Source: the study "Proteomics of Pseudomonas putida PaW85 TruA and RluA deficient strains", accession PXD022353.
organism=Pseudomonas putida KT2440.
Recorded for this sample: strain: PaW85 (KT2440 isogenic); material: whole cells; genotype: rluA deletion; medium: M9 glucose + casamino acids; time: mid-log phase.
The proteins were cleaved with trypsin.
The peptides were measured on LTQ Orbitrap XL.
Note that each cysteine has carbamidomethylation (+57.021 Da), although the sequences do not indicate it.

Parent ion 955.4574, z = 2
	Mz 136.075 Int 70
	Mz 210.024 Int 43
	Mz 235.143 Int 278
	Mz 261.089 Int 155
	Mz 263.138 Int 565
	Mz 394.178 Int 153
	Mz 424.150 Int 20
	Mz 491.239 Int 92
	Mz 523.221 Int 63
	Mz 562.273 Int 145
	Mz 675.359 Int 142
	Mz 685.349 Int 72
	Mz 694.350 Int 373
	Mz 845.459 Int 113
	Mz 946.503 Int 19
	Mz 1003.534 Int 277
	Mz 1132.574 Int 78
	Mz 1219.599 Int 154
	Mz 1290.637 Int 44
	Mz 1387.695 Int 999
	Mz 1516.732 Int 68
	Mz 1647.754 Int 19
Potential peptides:
1. VYMQ[Deamidated]PASEGTGIIAGGAMR (prob. 99%)
Modified residues: deamidation on Q4
Chemical formula: C81H132N22O27S2
Bonds covered: 12 of 18
Organism: Pseudomonas putida
Order taken from the database: V1-Y2, G11-I12, G15-R19
Annotation:
	Mz 136.075 Int 70 [immonium Y]
	Mz 210.024 Int 43 [none]
	Mz 235.143 Int 278 [a2]
	Mz 261.089 Int 155 [internal-MQ[Deamidated]]
	Mz 263.138 Int 565 [b2]
	Mz 394.178 Int 153 [b3]
	Mz 424.150 Int 20 [internal-YMQ[Deamidated]]
	Mz 491.239 Int 92 [y5]
	Mz 523.221 Int 63 [b4]
	Mz 562.273 Int 145 [y6]
	Mz 675.359 Int 142 [y7]
	Mz 685.349 Int 72 [y15-18^2]
	Mz 694.350 Int 373 [y15^2]
	Mz 845.459 Int 113 [y9]
	Mz 946.503 Int 19 [y10]
	Mz 1003.534 Int 277 [y11]
	Mz 1132.574 Int 78 [y12]
	Mz 1219.599 Int 154 [y13]
	Mz 1290.637 Int 44 [y14]
	Mz 1387.695 Int 999 [y15]
	Mz 1516.732 Int 68 [y16]
	Mz 1647.754 Int 19 [y17]